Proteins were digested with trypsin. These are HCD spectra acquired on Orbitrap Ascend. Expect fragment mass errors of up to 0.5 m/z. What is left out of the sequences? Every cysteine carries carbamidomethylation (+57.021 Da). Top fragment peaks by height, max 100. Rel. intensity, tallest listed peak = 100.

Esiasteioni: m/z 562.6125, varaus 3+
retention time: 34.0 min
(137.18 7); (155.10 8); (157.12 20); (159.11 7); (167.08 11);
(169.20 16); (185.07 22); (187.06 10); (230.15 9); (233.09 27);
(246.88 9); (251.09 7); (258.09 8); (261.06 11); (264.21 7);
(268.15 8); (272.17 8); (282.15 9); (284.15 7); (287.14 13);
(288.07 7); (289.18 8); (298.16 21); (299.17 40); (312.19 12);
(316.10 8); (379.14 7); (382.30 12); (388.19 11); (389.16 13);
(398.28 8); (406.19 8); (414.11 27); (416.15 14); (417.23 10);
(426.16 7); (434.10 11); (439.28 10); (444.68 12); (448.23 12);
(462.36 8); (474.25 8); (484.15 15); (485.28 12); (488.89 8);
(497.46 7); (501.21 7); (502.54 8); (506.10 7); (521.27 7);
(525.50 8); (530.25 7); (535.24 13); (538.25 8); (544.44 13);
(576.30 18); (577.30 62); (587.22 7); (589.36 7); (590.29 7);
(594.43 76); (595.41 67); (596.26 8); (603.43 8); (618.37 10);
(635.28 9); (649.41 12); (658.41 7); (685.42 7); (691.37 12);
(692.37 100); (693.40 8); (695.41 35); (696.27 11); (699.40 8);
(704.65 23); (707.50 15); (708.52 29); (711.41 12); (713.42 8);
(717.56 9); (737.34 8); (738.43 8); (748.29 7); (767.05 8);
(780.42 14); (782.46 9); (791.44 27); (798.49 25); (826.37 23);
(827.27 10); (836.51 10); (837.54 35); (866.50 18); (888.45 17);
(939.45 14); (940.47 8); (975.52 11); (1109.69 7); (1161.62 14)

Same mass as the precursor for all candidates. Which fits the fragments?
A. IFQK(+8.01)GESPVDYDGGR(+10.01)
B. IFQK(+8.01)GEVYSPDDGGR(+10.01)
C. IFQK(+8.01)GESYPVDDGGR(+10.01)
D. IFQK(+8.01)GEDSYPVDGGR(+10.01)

Option A.

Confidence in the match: high, 99%
What each peak is:
167.08 → y1-H2O
185.07 → y1
261.06 → b2
282.15 → y3-NH3
289.18 → y5^2
299.17 → y3
389.16 → b3
414.11 → y4
444.68 → y8^2
448.23 → b8^2
525.50 → b4
577.30 → y5
649.41 → y12^2
685.42 → b12-H2O^2
692.37 → y6
711.41 → b6
713.42 → y13^2
791.44 → y7
798.49 → b7
888.45 → y8
975.52 → y9
1109.69 → b10
1161.62 → y11